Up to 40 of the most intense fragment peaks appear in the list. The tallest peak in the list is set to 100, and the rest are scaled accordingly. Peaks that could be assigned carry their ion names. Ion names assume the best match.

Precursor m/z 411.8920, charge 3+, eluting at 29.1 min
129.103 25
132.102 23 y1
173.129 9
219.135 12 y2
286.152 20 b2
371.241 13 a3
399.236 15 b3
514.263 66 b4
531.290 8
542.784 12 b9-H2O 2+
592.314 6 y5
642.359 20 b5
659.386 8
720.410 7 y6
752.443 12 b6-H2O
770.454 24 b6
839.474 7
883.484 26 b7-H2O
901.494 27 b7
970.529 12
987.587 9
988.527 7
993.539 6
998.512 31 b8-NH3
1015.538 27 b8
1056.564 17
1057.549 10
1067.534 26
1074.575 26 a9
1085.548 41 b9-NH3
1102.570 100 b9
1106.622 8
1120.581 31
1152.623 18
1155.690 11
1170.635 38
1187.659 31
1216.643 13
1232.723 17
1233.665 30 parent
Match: REIDKKMNSI
Est. probability: 0.99
Close rivals: -
Formula: C51H92N16O17S; Theoretical neutral mass: 1232.6547 Da; Precursor error: -0.4 ppm; Bond coverage: 8 of 9; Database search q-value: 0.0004; Protein: Phosphatidylinositol 3-kinase regulatory subunit gamma (PIK3R3, Q92569); Residues: 289-298; Taxon: Homo sapiens; Neutral mass: 1232.654 Da; Order not shown by the fragments: R1-E2

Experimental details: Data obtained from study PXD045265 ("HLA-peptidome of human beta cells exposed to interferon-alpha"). Biological source: Homo sapiens. Experimental condition: strain: ECN90 beta-cell line; material: pancreatic beta cells; treatment: interferon-alpha; fraction: even HPLC fractions pool. No digest: the peptides were measured without adding a protease. Acquired on Q Exactive HF.